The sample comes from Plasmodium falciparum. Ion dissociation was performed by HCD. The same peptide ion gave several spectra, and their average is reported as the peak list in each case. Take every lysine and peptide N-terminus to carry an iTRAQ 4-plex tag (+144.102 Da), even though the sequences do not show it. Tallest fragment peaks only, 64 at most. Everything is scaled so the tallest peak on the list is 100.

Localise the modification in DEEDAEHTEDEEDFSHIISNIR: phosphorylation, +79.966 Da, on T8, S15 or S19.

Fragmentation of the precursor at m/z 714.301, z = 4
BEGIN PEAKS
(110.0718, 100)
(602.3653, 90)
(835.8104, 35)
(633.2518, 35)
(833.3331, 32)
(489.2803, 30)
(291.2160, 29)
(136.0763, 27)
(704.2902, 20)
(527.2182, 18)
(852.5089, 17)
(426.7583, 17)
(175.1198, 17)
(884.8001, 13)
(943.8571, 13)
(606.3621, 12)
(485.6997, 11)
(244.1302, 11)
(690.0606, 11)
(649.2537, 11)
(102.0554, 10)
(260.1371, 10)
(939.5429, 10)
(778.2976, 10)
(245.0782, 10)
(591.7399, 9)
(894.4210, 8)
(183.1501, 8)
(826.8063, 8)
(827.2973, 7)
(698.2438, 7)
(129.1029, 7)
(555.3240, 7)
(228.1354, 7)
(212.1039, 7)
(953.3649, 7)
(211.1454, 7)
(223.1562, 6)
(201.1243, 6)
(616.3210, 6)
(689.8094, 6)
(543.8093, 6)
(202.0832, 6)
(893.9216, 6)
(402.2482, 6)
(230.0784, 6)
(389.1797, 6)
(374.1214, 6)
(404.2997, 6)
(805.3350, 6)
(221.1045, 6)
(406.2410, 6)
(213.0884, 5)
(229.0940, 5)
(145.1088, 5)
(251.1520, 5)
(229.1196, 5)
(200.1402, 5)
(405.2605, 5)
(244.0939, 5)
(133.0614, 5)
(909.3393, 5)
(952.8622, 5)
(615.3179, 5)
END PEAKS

The site is T8: DEEDAEHT(ph)EDEEDFSHIISNIR. Checked against b10^2 at 698.2438, b13^2 at 884.8001 and y8 at 939.5429: T8 fits, no fit for S15. Checked against y4 at 489.2803, y5 at 602.3653 and y7 at 852.5089: T8 fits, no fit for S19.

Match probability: 99%
Fragment ions:
mz,ion
110.07,H immonium
602.37,y5
835.81,b13-98^2
633.25,b4
833.33,b6
489.28,y4
704.29,b5
527.22,b8-98^2
852.51,y7
426.76,y7^2
175.12,y1
884.80,b13^2
485.70,b7^2
690.06,p-98^4 13C
649.25,b10-98^2
102.06,E immonium
260.14,b1
939.54,y8
778.30,b12-98^2
245.08,internal ED
591.74,b9-98^2
894.42,y15-98^2 13C
698.24,b10^2
228.14,internal NI
953.36,b15-98^2 13C
223.16,internal HI-28
201.12,internal IS
689.81,p-98^4
543.81,y9^2
202.08,internal SN
893.92,y15-98^2
402.25,y3
389.18,b2
374.12,internal EED
805.34,a6
145.11,whole tag
251.15,internal HI
200.14,internal NI-28
909.34,b14-98^2
952.86,b15-98^2